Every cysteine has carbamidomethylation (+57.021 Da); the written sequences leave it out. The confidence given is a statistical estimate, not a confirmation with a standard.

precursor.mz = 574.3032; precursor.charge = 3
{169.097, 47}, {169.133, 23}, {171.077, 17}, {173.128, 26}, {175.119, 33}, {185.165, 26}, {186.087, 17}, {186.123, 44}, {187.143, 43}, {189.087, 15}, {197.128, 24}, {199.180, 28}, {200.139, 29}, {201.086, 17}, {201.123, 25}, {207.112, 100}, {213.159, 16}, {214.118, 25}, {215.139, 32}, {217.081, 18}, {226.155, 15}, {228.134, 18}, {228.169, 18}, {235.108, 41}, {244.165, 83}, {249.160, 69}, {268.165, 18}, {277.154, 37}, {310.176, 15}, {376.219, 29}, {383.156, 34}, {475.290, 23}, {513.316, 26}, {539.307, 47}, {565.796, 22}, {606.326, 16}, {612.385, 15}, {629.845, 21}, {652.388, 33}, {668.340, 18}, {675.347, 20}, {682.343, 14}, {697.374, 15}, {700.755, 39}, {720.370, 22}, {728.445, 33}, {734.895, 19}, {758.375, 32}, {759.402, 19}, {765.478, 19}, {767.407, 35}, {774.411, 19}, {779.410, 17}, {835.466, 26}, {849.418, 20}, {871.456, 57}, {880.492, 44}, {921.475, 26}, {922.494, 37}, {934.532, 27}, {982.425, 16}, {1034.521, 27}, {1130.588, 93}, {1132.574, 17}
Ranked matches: {"YAEVKPALENMVSAAK": 0.99}
Mods: none
Formula: C76H125N19O24S
Mass error: +0.7 ppm
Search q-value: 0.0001
Observed mass: 1719.888 Da
Order taken from the database: E3-V4, P6-A7, S13-K16
Annotated peaks: 200.139 [y2-H2O], 201.123 [y2-NH3], 207.112 [a2], 235.108 [b2], 376.219 [y4], 475.290 [y5], 565.796 [y11++], 606.326 [y6], 629.845 [y12++], 720.370 [y7], 734.895 [y14-H2O++], 759.402 [b7], 779.410 [y15++], 849.418 [y8], 1130.588 [y11]
Probably mixed in: APVIVFNYPK, charge 2, m/z 574.33; its peaks: 169.097 [b2], 244.165 [y2], 268.165 [b3], 668.340 [y5], 767.407 [y6], 880.492 [y7]

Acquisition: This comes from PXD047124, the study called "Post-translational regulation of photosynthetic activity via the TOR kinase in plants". The sample originates from Nicotiana benthamiana. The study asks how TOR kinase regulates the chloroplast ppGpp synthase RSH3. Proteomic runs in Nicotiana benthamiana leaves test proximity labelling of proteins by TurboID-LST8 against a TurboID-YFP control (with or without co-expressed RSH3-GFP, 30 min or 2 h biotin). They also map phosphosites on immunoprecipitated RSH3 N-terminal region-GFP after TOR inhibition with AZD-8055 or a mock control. Conditions of this sample: material: leaf; treatment: biotin labelling; time: 2 h; extract: streptavidin enrichment of biotinylated proteins. The proteins underwent trypsin digestion. MS/MS on Q Exactive, fragmentation by HCD.